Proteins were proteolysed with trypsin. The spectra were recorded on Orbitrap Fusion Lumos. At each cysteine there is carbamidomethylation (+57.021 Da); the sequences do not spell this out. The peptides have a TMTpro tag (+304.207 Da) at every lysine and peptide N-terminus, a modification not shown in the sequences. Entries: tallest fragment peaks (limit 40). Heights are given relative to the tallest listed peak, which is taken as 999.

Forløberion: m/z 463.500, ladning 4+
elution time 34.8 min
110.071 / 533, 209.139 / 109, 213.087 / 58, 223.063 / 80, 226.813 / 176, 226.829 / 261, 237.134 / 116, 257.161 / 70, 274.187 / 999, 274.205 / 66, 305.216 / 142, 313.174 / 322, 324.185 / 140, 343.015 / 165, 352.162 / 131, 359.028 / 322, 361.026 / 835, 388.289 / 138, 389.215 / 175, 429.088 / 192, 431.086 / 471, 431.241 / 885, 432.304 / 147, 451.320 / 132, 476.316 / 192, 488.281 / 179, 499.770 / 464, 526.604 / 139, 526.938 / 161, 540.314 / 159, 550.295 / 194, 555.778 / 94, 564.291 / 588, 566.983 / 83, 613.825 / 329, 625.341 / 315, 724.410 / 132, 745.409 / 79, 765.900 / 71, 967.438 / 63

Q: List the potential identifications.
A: {"RVGEDHEVHVDVR": 0.99}

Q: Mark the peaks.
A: 274.19 y2, 389.22 y3, 488.28 y4, 625.34 y5, 313.17 y5^2, 724.41 y6, 431.24 b5^2, 499.77 b6^2, 564.29 b7^2, 613.83 b8^2, 526.60 b11^3, 257.16 y2-NH3, 555.78 b7-NH3^2, 209.14 internal-VH-CO, 237.13 internal-VH, 352.16 internal-HVD, 110.07 H immonium, 305.22 tag ion, 526.94 b11^3+i

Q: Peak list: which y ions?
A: y2, y3, y4, y5 and y6.

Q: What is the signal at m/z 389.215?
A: The ion observed at m/z 389.215 is y3. It represents the last 3 residues (DVR), charge 1+.

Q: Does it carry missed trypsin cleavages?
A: 1 skipped, after R1.